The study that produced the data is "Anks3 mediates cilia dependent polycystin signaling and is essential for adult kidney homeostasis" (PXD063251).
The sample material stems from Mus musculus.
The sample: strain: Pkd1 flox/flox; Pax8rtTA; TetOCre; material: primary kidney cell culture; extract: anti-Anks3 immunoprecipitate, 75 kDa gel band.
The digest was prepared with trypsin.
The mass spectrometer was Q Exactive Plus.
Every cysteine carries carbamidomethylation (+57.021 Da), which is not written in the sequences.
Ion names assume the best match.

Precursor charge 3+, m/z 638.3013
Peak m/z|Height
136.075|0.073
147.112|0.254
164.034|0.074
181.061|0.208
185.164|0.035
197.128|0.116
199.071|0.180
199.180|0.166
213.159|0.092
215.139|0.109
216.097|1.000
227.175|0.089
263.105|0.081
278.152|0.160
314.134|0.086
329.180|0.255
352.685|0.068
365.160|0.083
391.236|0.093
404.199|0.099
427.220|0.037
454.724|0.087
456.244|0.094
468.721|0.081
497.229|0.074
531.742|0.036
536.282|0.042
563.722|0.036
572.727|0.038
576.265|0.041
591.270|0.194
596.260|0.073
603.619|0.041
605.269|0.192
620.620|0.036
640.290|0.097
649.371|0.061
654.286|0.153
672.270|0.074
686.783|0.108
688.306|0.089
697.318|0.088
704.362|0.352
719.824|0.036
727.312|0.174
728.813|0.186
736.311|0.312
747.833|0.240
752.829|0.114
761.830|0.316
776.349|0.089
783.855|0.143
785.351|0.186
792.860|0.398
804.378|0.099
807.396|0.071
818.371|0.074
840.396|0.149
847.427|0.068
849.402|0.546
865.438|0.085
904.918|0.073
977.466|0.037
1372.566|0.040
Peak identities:
y1 +K	147.112
y2 +M	278.152
y3 +L	391.236
y6 +PSE	704.362
y6++	352.685
y9 +GSE	977.466
y10++ +E(+37.95)	572.727
y12 +VE	1372.566
y12++	686.783
y13++ +V	736.311
y14++ +I	792.860
y15++ +L	849.402
b2 +SQ	216.097
b3 +L	329.180
y10-H2O++	563.722
y13-H2O++	727.312
y14-H2O++	783.855
y15-H2O++	840.396
y16-NH3++	904.918
b2-NH3	199.071
IV-CO internal	185.164
LI-CO internal	199.180
IV internal	213.159
LI internal	227.175
SEP internal	314.134
PSEL internal	427.220
Putative peptide: SQLIVVEEGSEPSELMK + a calcium ion in place of two protons (+37.947 Da) (site open)
Confidence in the match: strong
Alternative assignments: none found
Protein's organism: Mus musculus